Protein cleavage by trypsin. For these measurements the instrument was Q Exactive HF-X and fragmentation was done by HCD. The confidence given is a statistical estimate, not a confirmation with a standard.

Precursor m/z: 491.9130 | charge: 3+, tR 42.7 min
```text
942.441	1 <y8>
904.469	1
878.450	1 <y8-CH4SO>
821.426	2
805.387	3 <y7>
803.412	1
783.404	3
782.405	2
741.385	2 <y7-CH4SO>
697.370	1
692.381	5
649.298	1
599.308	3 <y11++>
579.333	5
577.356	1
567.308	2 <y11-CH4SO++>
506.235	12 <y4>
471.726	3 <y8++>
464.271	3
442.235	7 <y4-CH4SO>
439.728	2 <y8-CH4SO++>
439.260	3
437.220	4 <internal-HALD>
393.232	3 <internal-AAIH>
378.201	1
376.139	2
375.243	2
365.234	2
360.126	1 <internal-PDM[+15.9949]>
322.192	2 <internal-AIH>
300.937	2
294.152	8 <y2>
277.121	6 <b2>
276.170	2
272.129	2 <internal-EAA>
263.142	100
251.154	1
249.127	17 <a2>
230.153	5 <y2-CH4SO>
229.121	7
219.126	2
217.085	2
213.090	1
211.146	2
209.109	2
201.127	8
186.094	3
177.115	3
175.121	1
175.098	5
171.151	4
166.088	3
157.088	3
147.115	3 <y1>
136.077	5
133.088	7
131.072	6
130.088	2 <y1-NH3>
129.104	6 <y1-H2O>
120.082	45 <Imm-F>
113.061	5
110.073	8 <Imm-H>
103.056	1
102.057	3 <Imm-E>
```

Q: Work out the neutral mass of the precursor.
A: First m/z − 1.00728, then × 3: 1472.717 Da.

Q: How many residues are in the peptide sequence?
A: 13 residues.

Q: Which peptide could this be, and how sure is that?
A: FEAAIHALDPDM[+15.9949]K
Estimated confidence: secure

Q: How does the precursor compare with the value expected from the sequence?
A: Computed m/z 491.9063, giving +13.7 ppm error.

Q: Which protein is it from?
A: Argininosuccinate synthase (argG, A0AB35FXF0, Leuconostoc gelidum), residues 127 to 139 (not unique: other genes encoding it, 1).

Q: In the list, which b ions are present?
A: b2.

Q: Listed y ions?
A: y1, y2, y4, y7, y8 and y11.